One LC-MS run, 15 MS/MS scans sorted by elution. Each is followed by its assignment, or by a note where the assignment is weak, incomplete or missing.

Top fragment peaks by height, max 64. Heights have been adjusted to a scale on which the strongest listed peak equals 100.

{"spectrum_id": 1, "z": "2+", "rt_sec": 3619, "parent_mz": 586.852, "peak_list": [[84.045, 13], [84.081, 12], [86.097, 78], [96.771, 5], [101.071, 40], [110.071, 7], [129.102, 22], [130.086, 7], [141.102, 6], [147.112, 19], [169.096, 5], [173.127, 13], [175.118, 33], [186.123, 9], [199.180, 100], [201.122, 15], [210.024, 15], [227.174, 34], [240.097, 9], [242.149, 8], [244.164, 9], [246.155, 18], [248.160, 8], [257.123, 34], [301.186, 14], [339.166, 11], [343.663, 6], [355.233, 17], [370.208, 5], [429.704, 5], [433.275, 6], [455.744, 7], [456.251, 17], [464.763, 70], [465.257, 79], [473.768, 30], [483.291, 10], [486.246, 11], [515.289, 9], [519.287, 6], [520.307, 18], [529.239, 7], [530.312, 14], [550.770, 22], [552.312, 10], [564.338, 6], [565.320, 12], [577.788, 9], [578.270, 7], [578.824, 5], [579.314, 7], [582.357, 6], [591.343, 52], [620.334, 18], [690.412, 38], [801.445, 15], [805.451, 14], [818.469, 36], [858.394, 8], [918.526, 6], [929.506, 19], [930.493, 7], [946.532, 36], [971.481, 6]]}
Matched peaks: 147.112 -> y1; 248.160 -> y2; 433.275 -> y3; 520.307 -> y4; 591.343 -> y5; 690.412 -> y6; 818.469 -> y7; 946.532 -> y8; 473.768 -> y8++; 530.312 -> y9++; 227.174 -> b2; 355.233 -> b3; 483.291 -> b4; 582.357 -> b5; 129.102 -> y1-H2O; 130.086 -> y1-NH3; 801.445 -> y7-NH3; 929.506 -> y8-NH3; 464.763 -> y8-H2O++; 465.257 -> y8-NH3++; 199.180 -> a2; 242.149 -> IQ internal; 257.123 -> QQ internal; 370.208 -> IQQ internal; 84.045 -> imm Q-NH3; 84.081 -> imm K-NH3; 86.097 -> imm L/I; 101.071 -> imm Q
Candidate: LIQQVASK[Carbamidomethyl]TK (0.90)

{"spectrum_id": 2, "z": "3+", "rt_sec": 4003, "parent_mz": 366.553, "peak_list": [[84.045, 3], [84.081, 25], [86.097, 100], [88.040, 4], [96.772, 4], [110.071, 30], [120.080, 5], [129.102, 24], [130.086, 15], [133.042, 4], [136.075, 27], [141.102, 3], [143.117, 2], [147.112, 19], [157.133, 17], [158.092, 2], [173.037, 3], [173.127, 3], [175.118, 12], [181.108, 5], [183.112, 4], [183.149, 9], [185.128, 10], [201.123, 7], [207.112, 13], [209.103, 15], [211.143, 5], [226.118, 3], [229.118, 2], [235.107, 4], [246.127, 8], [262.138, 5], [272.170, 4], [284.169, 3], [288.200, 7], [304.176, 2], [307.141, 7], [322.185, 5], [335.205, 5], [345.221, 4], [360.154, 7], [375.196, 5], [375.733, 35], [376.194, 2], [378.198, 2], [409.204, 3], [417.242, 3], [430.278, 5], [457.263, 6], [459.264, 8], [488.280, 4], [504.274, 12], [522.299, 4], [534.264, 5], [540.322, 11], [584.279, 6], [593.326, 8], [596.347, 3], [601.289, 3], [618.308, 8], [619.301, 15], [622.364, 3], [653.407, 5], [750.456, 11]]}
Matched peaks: 147.112 -> y1; 284.169 -> y2; 540.322 -> y4; 653.407 -> y5; 750.456 -> y6; 375.733 -> y6++; 457.263 -> y7++; 185.128 -> b2; 129.102 -> y1-H2O; 130.086 -> y1-NH3; 157.133 -> a2; 183.149 -> PI-CO internal; 207.112 -> AY-CO internal; 211.143 -> PI internal; 235.107 -> AY internal; 84.081 -> imm K-NH3; 86.097 -> imm L/I; 110.071 -> imm H; 136.075 -> imm Y
Candidate: LAYPIAK[Carbamidomethyl]HK (0.70); or something else (0.30)

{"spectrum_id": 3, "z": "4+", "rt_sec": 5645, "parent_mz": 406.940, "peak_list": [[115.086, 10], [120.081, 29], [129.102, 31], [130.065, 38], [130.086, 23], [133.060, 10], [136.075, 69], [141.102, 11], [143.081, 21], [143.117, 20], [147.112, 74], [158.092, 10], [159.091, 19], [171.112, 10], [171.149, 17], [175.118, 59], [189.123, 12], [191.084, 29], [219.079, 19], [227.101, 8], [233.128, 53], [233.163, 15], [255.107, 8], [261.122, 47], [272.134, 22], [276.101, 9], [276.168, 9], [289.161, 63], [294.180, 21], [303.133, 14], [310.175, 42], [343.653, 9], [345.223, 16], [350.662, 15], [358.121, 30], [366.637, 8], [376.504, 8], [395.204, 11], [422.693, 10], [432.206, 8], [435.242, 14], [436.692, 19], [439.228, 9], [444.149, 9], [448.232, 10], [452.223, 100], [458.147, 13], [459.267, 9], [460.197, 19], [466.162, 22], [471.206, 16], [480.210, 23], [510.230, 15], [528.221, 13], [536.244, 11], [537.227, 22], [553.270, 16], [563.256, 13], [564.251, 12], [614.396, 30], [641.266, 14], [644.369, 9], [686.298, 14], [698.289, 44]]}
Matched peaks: 175.118 -> y1; 289.161 -> y2; 452.223 -> y3; 686.298 -> b6; 343.653 -> b6++; 436.692 -> b7++; 480.210 -> b8++; 537.227 -> b9++; 272.134 -> y2-NH3; 471.206 -> b8-H2O++; 528.221 -> b9-H2O++; 158.092 -> a2; 136.075 -> imm Y; 159.091 -> imm W
Candidate: ANHHPEWSNVYNR with an M+1 precursor (0.99)

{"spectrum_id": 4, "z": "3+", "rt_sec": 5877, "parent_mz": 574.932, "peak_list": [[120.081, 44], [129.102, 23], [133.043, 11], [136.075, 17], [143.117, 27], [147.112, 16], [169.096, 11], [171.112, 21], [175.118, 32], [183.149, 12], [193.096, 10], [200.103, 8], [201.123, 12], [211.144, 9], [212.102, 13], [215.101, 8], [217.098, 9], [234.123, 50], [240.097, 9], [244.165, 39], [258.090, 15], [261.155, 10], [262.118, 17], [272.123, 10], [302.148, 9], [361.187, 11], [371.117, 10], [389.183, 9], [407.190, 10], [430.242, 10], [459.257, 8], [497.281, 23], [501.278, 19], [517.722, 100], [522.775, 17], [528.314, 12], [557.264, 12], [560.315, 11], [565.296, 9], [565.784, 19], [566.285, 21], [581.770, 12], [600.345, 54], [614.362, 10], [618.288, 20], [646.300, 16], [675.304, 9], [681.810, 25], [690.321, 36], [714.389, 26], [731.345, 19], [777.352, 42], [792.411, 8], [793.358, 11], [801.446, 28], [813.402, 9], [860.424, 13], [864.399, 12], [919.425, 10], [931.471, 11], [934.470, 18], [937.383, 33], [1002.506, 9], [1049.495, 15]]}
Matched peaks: 147.112 -> y1; 261.155 -> y2; 618.288 -> y5; 860.424 -> y7; 931.471 -> y8; 1002.506 -> y9; 581.770 -> y10++; 646.300 -> y11++; 681.810 -> y12++; 731.345 -> y13++; 262.118 -> b2; 361.187 -> b3; 129.102 -> y1-H2O; 234.123 -> a2; 200.103 -> AAG internal; 120.081 -> imm F; 133.043 -> imm C(cam)
Candidate: NFVAEC[Carbamidomethyl]AAGK[Carbamidomethyl]PEMNK (0.65); or NFVAEC[Carbamidomethyl]AAGKPEM[Carbamidomethyl]NK (0.05); or something else (0.30)
The doubt is over which residue is modified.

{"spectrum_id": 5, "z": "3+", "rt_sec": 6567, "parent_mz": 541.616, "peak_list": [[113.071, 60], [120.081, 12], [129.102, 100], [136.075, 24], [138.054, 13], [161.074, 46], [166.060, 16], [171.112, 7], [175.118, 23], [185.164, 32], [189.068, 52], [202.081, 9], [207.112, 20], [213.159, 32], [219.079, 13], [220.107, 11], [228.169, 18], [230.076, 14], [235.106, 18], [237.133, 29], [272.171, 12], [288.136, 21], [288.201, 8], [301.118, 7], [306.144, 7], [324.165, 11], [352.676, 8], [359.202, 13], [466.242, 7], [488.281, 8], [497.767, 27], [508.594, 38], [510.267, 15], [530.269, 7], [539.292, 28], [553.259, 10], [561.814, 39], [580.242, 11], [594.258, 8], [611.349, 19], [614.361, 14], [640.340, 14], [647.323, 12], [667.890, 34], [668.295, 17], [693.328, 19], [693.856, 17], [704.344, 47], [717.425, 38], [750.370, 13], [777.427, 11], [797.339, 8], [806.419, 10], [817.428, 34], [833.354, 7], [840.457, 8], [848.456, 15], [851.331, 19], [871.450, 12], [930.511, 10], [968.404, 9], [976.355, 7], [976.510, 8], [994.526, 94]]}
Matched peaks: 175.118 -> y1; 510.267 -> y4; 647.323 -> y5; 324.165 -> y5++; 704.344 -> y6; 352.676 -> y6++; 817.428 -> y7; 930.511 -> y8; 693.856 -> y13++; 508.594 -> y14+++; 237.133 -> b2; 580.242 -> b6; 693.328 -> b7; 806.419 -> b8; 976.510 -> b10; 230.076 -> GN[Deamidated]G internal; 136.075 -> imm Y
Candidate: VHGN[Deamidated]GNLLIGHAYTR (0.70); or VHGNGN[Deamidated]LLIGHAYTR (0.25)
The doubt is over which residue is modified.

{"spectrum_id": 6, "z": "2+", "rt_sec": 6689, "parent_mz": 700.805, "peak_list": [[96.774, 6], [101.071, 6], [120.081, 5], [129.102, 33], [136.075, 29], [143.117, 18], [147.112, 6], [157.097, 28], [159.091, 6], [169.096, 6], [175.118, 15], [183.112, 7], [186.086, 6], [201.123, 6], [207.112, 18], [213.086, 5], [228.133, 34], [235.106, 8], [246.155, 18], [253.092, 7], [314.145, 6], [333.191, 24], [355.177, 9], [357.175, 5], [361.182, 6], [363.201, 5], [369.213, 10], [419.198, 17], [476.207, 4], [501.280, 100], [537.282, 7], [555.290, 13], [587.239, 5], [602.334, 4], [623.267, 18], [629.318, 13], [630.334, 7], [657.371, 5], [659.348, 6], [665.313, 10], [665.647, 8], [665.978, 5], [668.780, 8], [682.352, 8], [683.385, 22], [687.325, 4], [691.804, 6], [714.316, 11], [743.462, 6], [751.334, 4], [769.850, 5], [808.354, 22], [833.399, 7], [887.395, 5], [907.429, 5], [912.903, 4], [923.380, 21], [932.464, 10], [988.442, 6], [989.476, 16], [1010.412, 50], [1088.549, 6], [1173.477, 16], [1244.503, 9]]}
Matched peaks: 175.118 -> y1; 246.155 -> y2; 361.182 -> y3; 476.207 -> y4; 751.334 -> y6; 808.354 -> y7; 923.380 -> y8; 1010.412 -> y9; 1173.477 -> y10; 587.239 -> y10++; 1244.503 -> y11; 157.097 -> b2; 228.133 -> b3; 129.102 -> a2; 691.804 -> prec-H2O++; 186.086 -> GQ internal; 207.112 -> AY-CO internal; 235.106 -> AY internal; 101.071 -> imm Q; 120.081 -> imm F; 136.075 -> imm Y
Candidate: GVAYSDGQFDDAR (0.99)

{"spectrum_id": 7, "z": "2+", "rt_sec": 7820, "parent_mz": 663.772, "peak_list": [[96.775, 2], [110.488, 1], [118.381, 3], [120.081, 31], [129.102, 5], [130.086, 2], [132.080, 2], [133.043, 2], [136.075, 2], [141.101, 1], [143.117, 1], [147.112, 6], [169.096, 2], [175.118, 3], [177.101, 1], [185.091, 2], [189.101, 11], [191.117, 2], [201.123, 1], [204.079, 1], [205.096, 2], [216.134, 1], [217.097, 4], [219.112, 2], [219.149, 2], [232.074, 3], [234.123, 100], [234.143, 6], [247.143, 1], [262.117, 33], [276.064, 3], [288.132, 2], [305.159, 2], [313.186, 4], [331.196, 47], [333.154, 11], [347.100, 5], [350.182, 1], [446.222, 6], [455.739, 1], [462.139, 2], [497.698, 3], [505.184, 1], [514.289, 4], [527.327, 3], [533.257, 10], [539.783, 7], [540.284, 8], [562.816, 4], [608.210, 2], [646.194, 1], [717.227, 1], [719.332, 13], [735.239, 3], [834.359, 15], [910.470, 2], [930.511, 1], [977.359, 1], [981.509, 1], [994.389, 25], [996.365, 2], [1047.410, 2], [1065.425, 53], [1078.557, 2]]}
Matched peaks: 147.112 -> y1; 234.143 -> y2; 331.196 -> y3; 446.222 -> y4; 533.257 -> y5; 719.332 -> y6; 834.359 -> y7; 994.389 -> y8; 497.698 -> y8++; 1065.425 -> y9; 262.117 -> b2; 333.154 -> b3; 608.210 -> b5; 129.102 -> y1-H2O; 130.086 -> y1-NH3; 216.134 -> y2-H2O; 313.186 -> y3-H2O; 977.359 -> y8-NH3; 1047.410 -> y9-H2O; 234.123 -> a2; 305.159 -> a3; 185.091 -> PS internal; 191.117 -> FA-CO internal; 204.079 -> AC[Carbamidomethyl]-CO internal; 219.112 -> FA internal; 232.074 -> AC[Carbamidomethyl] internal; 276.064 -> C[Carbamidomethyl]D internal; 347.100 -> AC[Carbamidomethyl]D internal; 462.139 -> C[Carbamidomethyl]DW internal; 120.081 -> imm F; 133.043 -> imm C(cam)
Candidate: [Carbamidomethyl]-GFAC[Carbamidomethyl]DWSDPSK (0.65); or something else (0.35)

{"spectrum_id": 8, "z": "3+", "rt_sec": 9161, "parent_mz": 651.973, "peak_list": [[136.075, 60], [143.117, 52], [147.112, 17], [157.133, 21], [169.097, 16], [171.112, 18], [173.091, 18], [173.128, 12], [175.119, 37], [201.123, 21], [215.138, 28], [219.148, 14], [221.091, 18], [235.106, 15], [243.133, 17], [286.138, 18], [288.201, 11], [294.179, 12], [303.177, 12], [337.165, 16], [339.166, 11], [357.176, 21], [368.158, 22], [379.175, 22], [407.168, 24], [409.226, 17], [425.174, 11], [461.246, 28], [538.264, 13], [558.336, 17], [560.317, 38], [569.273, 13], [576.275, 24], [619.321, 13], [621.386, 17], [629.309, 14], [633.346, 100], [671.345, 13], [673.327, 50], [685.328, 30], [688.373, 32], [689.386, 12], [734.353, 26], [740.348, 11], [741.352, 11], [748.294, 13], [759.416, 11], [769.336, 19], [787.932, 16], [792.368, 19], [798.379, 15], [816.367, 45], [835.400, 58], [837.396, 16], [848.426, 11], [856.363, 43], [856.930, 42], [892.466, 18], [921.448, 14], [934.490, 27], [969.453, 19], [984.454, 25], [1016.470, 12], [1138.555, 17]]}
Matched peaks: 147.112 -> y1; 769.336 -> y7; 856.363 -> y8; 969.453 -> y9; 569.273 -> y11++; 173.091 -> b2; 425.174 -> b4; 538.264 -> b5; 685.328 -> b6; 816.367 -> b7; 984.454 -> b9; 792.368 -> y8-CH4SO; 407.168 -> b4-H2O
Candidate: ATHDIFMPALSSTM[Oxidation]TEGK with an M+1 precursor (0.99)

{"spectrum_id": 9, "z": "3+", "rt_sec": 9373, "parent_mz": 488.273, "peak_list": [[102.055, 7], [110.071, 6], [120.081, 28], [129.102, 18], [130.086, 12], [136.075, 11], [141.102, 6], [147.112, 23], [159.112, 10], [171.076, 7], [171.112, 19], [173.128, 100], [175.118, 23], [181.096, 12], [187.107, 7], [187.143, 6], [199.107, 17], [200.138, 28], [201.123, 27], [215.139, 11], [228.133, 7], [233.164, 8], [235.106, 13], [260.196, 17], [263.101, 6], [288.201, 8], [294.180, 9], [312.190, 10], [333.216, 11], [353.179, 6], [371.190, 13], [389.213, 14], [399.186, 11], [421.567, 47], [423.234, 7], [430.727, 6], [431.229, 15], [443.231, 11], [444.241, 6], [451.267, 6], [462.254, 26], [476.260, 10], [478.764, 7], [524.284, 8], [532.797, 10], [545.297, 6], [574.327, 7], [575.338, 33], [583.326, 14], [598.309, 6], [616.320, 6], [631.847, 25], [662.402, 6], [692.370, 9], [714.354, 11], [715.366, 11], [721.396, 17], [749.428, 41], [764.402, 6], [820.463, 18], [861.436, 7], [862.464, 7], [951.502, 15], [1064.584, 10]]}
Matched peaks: 147.112 -> y1; 389.213 -> y4; 574.327 -> y5; 721.396 -> y6; 820.463 -> y7; 951.502 -> y8; 476.260 -> y8++; 1064.584 -> y9; 532.797 -> y9++; 583.326 -> y10++; 631.847 -> y11++; 421.567 -> y11+++; 201.123 -> b2; 129.102 -> y1-H2O; 130.086 -> y1-NH3; 524.284 -> y9-NH3++; 173.128 -> a2; 294.180 -> IPT-H2O internal; 312.190 -> IPT internal; 443.231 -> PTLM internal; 120.081 -> imm F
Candidate: SIPTLMVFK[Carbamidomethyl]GGQK (0.75); or something else (0.25)

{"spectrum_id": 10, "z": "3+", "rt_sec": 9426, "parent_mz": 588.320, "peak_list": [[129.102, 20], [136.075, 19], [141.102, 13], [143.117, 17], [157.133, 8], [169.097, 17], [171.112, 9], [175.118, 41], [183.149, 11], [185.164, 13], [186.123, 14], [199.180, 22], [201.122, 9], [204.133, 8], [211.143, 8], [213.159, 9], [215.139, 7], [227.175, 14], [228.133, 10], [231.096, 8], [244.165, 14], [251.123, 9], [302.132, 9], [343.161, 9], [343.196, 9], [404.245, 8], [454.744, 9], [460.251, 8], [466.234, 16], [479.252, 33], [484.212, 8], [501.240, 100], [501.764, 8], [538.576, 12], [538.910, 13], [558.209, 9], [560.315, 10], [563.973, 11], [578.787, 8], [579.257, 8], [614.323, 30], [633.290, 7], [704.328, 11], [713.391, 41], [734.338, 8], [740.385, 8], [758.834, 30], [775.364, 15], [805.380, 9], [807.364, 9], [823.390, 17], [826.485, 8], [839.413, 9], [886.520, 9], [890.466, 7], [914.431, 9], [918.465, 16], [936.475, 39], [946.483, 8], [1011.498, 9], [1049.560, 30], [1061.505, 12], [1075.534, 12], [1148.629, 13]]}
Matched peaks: 244.165 -> y2; 839.413 -> y7; 1011.498 -> y9; 740.385 -> y13++; 563.973 -> y15+++; 169.097 -> b2; 129.102 -> y1-H2O; 1049.560 -> b11-NH3; 141.102 -> a2
Candidate: APLLNLQTAGSHWQPK with an M+2 precursor (0.65); or something else (0.35)

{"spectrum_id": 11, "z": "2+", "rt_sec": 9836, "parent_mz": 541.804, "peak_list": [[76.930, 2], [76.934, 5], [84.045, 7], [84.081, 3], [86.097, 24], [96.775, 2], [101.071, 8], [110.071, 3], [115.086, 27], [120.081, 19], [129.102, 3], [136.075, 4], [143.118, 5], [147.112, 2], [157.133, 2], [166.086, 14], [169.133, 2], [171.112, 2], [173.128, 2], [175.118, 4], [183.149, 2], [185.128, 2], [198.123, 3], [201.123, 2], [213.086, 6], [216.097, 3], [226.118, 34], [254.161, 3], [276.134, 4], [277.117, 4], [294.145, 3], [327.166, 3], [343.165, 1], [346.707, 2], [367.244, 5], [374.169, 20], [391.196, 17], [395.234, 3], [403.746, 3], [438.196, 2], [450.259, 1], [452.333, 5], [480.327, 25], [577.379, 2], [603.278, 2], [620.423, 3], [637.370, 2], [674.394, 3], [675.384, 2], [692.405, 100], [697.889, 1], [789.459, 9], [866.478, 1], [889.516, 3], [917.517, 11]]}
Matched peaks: 166.086 -> y1; 294.145 -> y2; 391.196 -> y3; 603.278 -> y5; 254.161 -> b2; 367.244 -> b3; 480.327 -> b4; 577.379 -> b5; 692.405 -> b6; 346.707 -> b6++; 789.459 -> b7; 395.234 -> b7++; 917.517 -> b8; 276.134 -> y2-H2O; 277.117 -> y2-NH3; 374.169 -> y3-NH3; 674.394 -> b6-H2O; 675.384 -> b6-NH3; 450.259 -> b8-H2O++; 452.333 -> a4; 889.516 -> a8; 198.123 -> PQ-CO internal; 213.086 -> PD internal; 226.118 -> PQ internal; 438.196 -> PDPQ internal; 84.045 -> imm Q-NH3; 86.097 -> imm L/I; 101.071 -> imm Q; 120.081 -> imm F
Candidate: RPILPDPQF (0.99)

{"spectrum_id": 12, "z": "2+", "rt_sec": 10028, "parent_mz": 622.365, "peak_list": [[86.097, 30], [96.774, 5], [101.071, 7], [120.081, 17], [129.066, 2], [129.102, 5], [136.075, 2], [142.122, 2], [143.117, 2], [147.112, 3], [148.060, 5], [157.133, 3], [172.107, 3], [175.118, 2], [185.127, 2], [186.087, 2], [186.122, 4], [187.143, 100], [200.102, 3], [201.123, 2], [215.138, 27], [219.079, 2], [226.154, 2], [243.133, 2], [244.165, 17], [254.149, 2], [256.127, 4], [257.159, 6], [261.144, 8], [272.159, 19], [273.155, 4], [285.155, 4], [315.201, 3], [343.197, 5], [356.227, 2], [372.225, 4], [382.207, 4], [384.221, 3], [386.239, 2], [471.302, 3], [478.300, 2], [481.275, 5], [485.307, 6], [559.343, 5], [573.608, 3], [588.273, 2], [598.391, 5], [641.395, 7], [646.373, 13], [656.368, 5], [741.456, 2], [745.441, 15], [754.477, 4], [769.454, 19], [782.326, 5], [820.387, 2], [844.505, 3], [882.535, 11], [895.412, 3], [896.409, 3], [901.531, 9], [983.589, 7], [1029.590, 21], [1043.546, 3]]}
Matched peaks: 148.060 -> y1; 261.144 -> y2; 559.343 -> y4; 646.373 -> y5; 745.441 -> y6; 844.505 -> y7; 901.531 -> y8; 1029.590 -> y10; 215.138 -> b2; 272.159 -> b3; 343.197 -> b4; 983.589 -> b10; 243.133 -> y2-H2O; 254.149 -> b3-H2O; 382.207 -> b5-H2O; 481.275 -> b6-H2O; 187.143 -> a2; 244.165 -> a3; 315.201 -> a4; 101.071 -> GA-CO internal; 129.066 -> GA internal; 186.087 -> GAG internal; 273.155 -> SK[Carbamidomethyl] internal; 285.155 -> GAGV internal; 372.225 -> VSK[Carbamidomethyl] internal; 386.239 -> SK[Carbamidomethyl]I internal; 485.307 -> VSK[Carbamidomethyl]I internal; 86.097 -> imm L/I
Candidate: TIGAGVVSK[Carbamidomethyl]IIE (0.75); or something else (0.25)

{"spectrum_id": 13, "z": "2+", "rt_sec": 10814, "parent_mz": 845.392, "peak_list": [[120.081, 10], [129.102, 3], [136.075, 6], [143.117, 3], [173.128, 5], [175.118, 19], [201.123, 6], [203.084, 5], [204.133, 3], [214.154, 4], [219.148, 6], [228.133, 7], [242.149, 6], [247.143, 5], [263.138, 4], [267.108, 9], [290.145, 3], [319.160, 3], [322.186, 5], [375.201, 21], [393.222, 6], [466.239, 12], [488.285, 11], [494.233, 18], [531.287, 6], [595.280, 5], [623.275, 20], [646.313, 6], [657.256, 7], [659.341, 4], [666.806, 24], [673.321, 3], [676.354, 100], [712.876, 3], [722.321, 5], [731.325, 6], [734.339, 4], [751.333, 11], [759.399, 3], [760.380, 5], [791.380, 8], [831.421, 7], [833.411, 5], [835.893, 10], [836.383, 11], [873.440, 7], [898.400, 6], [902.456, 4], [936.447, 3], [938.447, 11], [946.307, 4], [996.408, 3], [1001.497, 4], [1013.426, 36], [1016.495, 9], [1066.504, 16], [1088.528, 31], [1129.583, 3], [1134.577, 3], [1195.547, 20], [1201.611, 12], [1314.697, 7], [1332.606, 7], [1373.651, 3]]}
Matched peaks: 175.118 -> y1; 322.186 -> y2; 393.222 -> y3; 676.354 -> y5; 791.380 -> y6; 938.447 -> y7; 1066.504 -> y8; 1195.547 -> y9; 1332.606 -> y10; 666.806 -> y10++; 731.325 -> y11++; 228.133 -> b3; 494.233 -> b5; 623.275 -> b6; 751.333 -> b7; 898.400 -> b8; 1013.426 -> b9; 722.321 -> y11-H2O++; 996.408 -> b9-NH3; 466.239 -> a5; 595.280 -> a6; 835.893 -> prec-H2O++; 836.383 -> prec-NH3++; 267.108 -> EH internal; 120.081 -> imm F
Candidate: GGIEHEQFDPWAFR with an M+1 precursor (0.99)

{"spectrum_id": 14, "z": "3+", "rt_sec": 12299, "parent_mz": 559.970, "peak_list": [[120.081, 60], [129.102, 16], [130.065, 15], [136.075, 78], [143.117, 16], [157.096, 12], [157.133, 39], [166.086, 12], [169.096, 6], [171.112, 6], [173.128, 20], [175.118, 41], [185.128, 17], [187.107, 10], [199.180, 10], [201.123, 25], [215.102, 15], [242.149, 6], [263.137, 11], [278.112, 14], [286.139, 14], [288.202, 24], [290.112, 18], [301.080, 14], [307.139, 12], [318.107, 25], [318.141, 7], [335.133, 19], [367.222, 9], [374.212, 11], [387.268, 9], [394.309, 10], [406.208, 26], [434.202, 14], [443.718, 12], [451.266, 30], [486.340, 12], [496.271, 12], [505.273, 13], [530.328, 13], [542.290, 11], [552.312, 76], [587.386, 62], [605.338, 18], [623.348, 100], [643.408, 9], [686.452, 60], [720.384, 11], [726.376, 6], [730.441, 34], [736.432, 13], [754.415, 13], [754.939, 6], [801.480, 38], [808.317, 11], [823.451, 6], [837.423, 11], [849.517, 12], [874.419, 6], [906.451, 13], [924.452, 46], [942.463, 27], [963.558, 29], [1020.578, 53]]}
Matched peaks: 175.118 -> y1; 288.202 -> y2; 451.266 -> y3; 552.312 -> y4; 623.348 -> y5; 736.432 -> y6; 171.112 -> b1; 942.463 -> b8; 605.338 -> y5-H2O; 837.423 -> b7-H2O; 924.452 -> b8-H2O; 143.117 -> a1; 120.081 -> imm F; 136.075 -> imm Y
Candidate: [Carbamidomethyl]-LLDHFATSIATYLR (0.50); or LLDH[Carbamidomethyl]FATSIATYLR (0.20); or something else (0.30)
The doubt is over which residue is modified.

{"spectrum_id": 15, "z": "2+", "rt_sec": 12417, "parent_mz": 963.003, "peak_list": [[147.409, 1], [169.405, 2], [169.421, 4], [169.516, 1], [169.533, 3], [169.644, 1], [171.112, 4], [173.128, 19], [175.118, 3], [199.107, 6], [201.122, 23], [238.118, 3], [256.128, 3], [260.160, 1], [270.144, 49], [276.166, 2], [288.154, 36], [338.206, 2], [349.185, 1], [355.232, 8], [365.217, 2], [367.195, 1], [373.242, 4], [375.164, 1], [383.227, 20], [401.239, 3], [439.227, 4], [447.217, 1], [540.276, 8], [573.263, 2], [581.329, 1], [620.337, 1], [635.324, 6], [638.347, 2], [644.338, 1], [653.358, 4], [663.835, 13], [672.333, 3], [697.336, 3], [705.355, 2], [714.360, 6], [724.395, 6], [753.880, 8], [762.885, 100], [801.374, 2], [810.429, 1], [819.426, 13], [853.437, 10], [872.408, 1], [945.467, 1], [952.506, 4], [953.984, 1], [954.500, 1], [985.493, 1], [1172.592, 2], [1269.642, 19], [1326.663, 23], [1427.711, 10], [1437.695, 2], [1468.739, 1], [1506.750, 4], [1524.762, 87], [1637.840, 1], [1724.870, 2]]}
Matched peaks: none made
Candidate: unassigned

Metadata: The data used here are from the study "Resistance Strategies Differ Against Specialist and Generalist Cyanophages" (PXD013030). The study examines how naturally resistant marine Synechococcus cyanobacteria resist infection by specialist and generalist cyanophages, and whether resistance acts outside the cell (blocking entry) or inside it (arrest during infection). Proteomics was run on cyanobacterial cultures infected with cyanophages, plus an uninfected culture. Conditions of this sample: organism: Synechococcus; treatment: cyanophage infection. The sample was digested using trypsin. Spectra from Q Exactive, fragmentation method HCD.